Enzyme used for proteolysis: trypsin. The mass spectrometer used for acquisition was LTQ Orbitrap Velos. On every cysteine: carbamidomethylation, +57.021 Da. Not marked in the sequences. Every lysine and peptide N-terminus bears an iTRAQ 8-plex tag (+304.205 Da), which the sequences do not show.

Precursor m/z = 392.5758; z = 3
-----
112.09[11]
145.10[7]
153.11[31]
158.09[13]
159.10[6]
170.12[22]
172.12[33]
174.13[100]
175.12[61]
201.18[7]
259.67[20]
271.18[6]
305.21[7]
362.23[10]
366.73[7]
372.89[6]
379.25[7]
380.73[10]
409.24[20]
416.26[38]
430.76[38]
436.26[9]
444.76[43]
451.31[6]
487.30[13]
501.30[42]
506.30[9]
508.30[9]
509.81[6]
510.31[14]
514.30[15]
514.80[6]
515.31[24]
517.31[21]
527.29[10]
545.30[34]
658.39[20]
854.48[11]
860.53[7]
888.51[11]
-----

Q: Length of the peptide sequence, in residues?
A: Length: 8 residues.

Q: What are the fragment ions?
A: 175.12 [y1]; 416.26 [y4]; 545.30 [y5]; 658.39 [y6]; 362.23 [b1]; 259.67 [b2^2]; 380.73 [b4^2]; 409.24 [b5^2]; 888.51 [b6]; 444.76 [b6^2]; 501.30 [b7^2]; 158.09 [y1-NH3]; 271.18 [y2-NH3]; 527.29 [y5-H2O]; 112.09 [immonium R-NH3]

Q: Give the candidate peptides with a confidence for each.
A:
* GRIEGALR - 99%

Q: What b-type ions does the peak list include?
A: b1, b2, b4, b5, b6 and b7.

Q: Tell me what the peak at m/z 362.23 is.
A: What appears at m/z 362.23 is b1, namely the first residue (G), charge 1+.

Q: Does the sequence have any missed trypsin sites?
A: Total missed: 1 (after R2).